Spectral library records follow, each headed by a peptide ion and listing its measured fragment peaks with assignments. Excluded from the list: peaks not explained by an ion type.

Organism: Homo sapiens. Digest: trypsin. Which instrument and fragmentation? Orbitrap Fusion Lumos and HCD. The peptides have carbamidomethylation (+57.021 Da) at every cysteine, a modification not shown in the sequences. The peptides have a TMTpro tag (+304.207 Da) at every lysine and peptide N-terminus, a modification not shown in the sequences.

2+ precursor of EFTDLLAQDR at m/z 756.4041
[158.09, 5][y(1)-NH3] [175.12, 61][y(1)] [273.12, 7][y(2)-NH3]
[401.18, 6][y(3)-NH3] [418.20, 5][y(3)] [434.26, 22][b(1)]
[472.22, 6][y(4)-NH3] [489.24, 8][y(4)] [581.33, 8][b(2)]
[602.33, 7][y(5)] [682.37, 5][b(3)] [715.41, 100][y(6)]
[747.40, 7][prec-H2O^2] [797.40, 60][b(4)] [830.44, 8][y(7)]
[910.48, 36][b(5)] [931.48, 10][y(8)] [1023.57, 20][b(6)]
[1078.55, 34][y(9)] [1094.61, 11][b(7)]
Confidence: very strong, 99%